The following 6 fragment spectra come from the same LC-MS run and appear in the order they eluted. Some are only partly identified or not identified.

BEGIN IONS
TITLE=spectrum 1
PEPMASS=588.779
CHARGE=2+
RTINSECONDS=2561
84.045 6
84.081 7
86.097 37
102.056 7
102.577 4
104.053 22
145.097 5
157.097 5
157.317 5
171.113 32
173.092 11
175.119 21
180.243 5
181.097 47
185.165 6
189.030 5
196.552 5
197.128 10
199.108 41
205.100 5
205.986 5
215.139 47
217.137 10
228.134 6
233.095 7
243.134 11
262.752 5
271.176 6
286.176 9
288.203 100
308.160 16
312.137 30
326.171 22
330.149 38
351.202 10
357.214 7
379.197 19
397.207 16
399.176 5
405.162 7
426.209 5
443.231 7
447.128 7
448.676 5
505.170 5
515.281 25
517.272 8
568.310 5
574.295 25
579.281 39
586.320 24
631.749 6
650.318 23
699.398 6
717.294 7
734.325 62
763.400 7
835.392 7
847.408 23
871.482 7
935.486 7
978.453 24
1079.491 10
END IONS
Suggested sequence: PTMIC(cam)GGGDIR
Confidence in the match: 99%
Calculated mass: 1175.5427 Da
Protein's organism: Sparus aurata
Fragment annotation: 86.10 (Imm-L/I), 104.05 (Imm-M), 171.11 (a2), 175.12 (y1), 181.10 (b2-H2O), 199.11 (b2), 205.10 (internal TM-CO), 233.10 (internal TM), 271.18 (y2-NH3), 288.20 (y2), 312.14 (b3-H2O), 330.15 (b3), 405.16 (internal MIC(cam)), 443.23 (b4), 517.27 (y5), 574.30 (y6), 734.33 (y7), 847.41 (y8), 978.45 (y9), 1079.49 (y10)

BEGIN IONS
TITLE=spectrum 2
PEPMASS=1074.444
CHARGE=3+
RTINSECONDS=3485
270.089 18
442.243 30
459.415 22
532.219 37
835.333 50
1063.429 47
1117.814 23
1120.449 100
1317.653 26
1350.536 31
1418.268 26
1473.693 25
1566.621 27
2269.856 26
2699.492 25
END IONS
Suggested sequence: LQSTSEEQTC(cam)QYQATDTEGPMC(cam)ANEADR via the M+1 peak
Confidence in the match: 60%
Lower-ranked matches: none of these (prob. 40%)
Fragment annotation: 532.22 (y9^2+), 835.33 (y7), 1063.43 (y9), 1120.45 (y10), 1350.54 (y12), 1566.62 (y14)

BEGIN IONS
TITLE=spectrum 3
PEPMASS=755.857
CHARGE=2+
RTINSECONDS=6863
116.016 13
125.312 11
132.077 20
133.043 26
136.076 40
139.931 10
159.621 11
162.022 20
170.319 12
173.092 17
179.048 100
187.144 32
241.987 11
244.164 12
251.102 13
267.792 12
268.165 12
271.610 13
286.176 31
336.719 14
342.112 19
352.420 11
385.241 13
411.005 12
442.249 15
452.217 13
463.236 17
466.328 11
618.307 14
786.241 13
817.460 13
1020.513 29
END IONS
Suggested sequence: TAIVLANEEIDYC(cam)
Confidence in the match: 85%
Lower-ranked matches: none of these (prob. 15%)
Calculated mass: 1509.7021 Da
Protein's organism: Sparus aurata
Fragment annotation: 133.04 (Imm-C(cam)), 136.08 (Imm-Y), 173.09 (b2), 179.05 (y1), 268.17 (b3-H2O), 286.18 (b3), 342.11 (y2), 385.24 (b4)

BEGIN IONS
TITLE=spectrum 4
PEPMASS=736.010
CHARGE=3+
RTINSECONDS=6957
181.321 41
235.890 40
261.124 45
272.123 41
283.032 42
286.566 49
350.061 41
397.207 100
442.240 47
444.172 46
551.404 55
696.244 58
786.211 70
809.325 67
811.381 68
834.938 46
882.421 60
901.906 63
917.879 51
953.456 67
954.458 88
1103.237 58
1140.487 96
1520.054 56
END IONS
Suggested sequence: AAEATDDIPYAIAADDAIYSK with a sodium ion in place of a proton (+21.982 Da) (unlocalised)
Confidence in the match: 40%
Lower-ranked matches: none of these (prob. 60%)
Fragment annotation: 272.12 (b3), 397.21 (y3), 696.24 (b7), 809.33 (b8), 811.38 (y7), 882.42 (y8), 953.46 (y9), 1140.49 (b11)

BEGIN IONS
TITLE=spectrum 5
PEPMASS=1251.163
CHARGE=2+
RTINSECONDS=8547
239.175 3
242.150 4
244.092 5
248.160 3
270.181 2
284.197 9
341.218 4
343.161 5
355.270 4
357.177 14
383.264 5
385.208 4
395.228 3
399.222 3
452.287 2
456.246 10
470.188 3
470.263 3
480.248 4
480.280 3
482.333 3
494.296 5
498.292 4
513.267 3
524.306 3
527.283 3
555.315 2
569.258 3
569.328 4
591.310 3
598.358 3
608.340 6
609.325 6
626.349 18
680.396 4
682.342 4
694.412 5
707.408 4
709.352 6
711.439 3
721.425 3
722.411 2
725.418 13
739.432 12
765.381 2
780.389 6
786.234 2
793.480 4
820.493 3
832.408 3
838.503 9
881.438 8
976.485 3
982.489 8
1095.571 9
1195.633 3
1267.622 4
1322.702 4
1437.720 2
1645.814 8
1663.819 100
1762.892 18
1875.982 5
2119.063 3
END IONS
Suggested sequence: IGLVDQLVPEDQVLTTATQTMTK
Confidence in the match: 75%
Lower-ranked matches: none of these (prob. 25%)
Fragment annotation: 242.15 (internal QL), 244.09 (internal DQ), 248.16 (y2), 270.18 (internal GLV), 284.20 (b3), 341.22 (internal QLV), 343.16 (internal VDQ), 355.27 (a4), 357.18 (internal DQL), 383.26 (b4), 385.21 (internal GLVD), 456.25 (internal LVDQ), 470.19 (internal PEDQ), 480.25 (y4), 480.28 (b5-H2O), 498.29 (b5), 569.26 (internal PEDQV), 598.36 (a6), 608.34 (b6-H2O), 609.33 (b6-NH3), 626.35 (b6), 682.34 (internal PEDQVL), 709.35 (y6), 711.44 (a7), 721.43 (b7-H2O), 722.41 (b7-NH3), 739.43 (b7), 780.39 (y7), 820.49 (b8-H2O), 832.41 (y15^2+), 838.50 (b8), 881.44 (y8), 982.49 (y9), 1095.57 (y10), 1322.70 (y12), 1437.72 (y13), 1645.81 (y15-H2O), 1663.82 (y15), 1762.89 (y16), 1875.98 (y17), 2119.06 (y19)

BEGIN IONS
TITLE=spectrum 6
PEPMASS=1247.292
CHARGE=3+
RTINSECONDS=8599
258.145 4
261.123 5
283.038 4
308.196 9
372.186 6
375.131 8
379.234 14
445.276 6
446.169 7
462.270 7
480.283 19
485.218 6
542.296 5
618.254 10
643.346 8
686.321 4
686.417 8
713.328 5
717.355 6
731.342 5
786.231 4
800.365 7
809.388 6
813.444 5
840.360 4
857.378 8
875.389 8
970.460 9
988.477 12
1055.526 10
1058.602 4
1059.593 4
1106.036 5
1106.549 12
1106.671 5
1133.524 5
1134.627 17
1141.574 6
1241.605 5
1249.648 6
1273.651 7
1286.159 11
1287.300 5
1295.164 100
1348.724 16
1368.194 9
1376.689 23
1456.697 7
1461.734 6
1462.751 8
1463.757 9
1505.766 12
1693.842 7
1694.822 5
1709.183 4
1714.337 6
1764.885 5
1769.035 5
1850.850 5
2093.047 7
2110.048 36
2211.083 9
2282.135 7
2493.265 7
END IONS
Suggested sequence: TAAAGMDLSGIYPPIATPFTATEDVDYQRLEANLK
Confidence in the match: 99%
Calculated mass: 3738.8451 Da
Protein's organism: Sparus aurata
Fragment annotation: 258.15 (internal LSG), 261.12 (internal YP), 308.20 (internal PPI), 372.19 (b5), 375.13 (internal AGMD), 379.23 (internal PPIA), 445.28 (y4), 480.28 (internal PPIAT), 485.22 (b6-H2O), 618.25 (b7), 713.33 (b8-H2O), 731.34 (b8), 800.37 (b9-H2O), 857.38 (b10-H2O), 875.39 (b10), 970.46 (b11-H2O), 988.48 (b11), 1055.53 (y18^2+), 1106.04 (y19^2+), 1133.52 (b12-H2O), 1134.63 (y9), 1141.57 (y20^2+), 1241.61 (prec-NH3^3+), 1249.65 (y10), 1286.16 (y23-H2O^2+), 1295.16 (y23^2+), 1348.72 (y11), 1368.19 (y24-NH3^2+), 1376.69 (y24^2+), 1461.73 (y26^2+), 1463.76 (y12), 1693.84 (y14), 1764.89 (y15), 2093.05 (y18-NH3), 2110.05 (y18), 2211.08 (y19), 2282.14 (y20)

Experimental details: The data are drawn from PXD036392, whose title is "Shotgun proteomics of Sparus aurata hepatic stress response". Sample origin: Sparus aurata. Label-free shotgun proteomics of gilthead seabream liver to characterise the hepatic stress response. Three separate trials (overcrowding, repeated net handling with air exposure, and hypoxia) each compared a control group with a challenged group in triplicate tanks, with two fish sampled per tank. Experimental condition: material: liver; trial: net handling; time: 45 days. Protease used: trypsin. For these measurements the instrument was Q Exactive.